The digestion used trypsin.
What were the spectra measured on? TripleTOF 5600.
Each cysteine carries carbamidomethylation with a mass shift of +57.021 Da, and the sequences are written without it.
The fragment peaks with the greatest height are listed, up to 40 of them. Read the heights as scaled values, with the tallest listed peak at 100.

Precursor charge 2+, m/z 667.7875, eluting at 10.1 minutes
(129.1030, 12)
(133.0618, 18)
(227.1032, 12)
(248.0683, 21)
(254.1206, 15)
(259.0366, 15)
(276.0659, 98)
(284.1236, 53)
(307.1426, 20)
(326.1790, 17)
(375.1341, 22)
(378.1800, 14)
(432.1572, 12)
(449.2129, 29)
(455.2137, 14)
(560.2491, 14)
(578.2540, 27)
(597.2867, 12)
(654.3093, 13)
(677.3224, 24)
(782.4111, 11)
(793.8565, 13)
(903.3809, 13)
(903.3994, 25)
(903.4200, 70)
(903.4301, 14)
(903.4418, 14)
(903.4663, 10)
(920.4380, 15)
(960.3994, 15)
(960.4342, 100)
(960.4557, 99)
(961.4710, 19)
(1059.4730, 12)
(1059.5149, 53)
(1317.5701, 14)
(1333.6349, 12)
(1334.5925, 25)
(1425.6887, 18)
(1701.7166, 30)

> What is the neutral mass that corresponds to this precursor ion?
Subtract 1.00728 from the m/z and multiply the result by 2: 1333.560 Da.

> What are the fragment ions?
y2 +CK = 307.1426 | y3 +A = 378.1800 | y4 +A = 449.2129 | y5 +E = 578.2540 | y6 +V = 677.3224 | y8 +PE = 903.4200 | y9 +G = 960.4557 | y10 +V = 1059.5149 | b2 +DC = 276.0659 | b3 +V = 375.1341 | b4 +G = 432.1572 | y1-H2O = 129.1030 | y5-H2O = 560.2491 | a2 = 248.0683 | internal-PE = 227.1032 | internal-GPE = 284.1236 | internal-PEVE = 455.2137 | internal-PEVEAA = 597.2867

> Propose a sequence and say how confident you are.
DCVGPEVEAACK
ID confidence: very high
Other possibilities: -

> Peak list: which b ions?
b2, b3 and b4.

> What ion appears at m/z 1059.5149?
mz=1059.5149; ion=y10; description=the last 10 residues (VGPEVEAACK), charge 1+

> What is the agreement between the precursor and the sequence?
The calculated m/z equals 667.7894; accordingly, the error equals -2.8 ppm.

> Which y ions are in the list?
y2, y3, y4, y5, y6, y8, y9 and y10.